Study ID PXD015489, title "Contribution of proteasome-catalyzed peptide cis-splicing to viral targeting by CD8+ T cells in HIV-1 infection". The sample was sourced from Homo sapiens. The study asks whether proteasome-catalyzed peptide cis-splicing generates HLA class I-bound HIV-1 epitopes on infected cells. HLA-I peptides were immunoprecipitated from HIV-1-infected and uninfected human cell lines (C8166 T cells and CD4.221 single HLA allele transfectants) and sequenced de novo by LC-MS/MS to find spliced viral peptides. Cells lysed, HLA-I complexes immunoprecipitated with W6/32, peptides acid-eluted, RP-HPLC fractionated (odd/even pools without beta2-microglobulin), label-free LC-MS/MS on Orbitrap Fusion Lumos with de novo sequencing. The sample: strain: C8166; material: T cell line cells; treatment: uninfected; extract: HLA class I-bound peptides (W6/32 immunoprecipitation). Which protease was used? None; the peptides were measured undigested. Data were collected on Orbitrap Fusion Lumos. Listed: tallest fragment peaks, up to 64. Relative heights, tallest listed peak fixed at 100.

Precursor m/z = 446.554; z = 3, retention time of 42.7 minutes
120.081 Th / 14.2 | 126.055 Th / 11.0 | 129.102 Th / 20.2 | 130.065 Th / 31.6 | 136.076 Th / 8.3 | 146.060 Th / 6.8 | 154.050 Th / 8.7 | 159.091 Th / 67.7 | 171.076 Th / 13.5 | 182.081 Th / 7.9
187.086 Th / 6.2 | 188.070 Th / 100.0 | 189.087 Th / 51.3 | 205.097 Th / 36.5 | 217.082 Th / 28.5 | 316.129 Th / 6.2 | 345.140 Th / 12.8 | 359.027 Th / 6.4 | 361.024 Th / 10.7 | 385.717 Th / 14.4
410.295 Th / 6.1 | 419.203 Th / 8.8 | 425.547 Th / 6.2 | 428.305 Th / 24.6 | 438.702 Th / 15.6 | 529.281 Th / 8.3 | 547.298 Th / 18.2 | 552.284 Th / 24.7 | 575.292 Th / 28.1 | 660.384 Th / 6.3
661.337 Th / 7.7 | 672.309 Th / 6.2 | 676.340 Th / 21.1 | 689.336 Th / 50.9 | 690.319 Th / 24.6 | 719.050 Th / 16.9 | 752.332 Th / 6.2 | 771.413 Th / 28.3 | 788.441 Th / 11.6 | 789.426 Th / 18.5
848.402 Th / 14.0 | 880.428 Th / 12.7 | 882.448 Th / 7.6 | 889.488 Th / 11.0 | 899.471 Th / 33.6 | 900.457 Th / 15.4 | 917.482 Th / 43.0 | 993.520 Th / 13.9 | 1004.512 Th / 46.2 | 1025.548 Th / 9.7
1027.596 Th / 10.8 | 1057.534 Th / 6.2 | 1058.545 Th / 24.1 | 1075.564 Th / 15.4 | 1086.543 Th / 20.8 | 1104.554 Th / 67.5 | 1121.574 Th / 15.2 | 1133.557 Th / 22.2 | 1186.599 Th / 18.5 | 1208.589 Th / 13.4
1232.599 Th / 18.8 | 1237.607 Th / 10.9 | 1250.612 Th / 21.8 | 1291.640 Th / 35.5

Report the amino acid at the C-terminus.
W = tryptophan.

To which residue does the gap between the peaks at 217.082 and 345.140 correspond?
Difference 128.058, in line with glutamine (Q) (residue mass 128.059).

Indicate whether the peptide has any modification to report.
No modifications to list.

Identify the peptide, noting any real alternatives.
SEQLKRFDEW
Posterior probability: 99%

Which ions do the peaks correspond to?
205.097 y1 +W, 752.332 y5, 880.428 y6 +K, 993.520 y7 +L, 1121.574 y8 +Q, 1250.612 y9 +E, 217.082 b2 +SE, 345.140 b3 +Q, 889.488 b7, 1004.512 b8 +D, 1133.557 b9 +E, 187.086 y1-H2O, 316.129 y2-H2O, 1104.554 y8-NH3, 552.284 y8-H2O²⁺, 1232.599 y9-H2O, 189.087 a2, 419.203 internal-RFD, 547.298 internal-KRFD, 120.081 immonium F, 159.091 immonium W

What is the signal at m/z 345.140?
m/z 345.140 = b3; the first 3 residues (SEQ), charge 1+.

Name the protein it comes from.
mRNA export factor GLE1 (GLE1, Q53GS7), residues 166 to 175.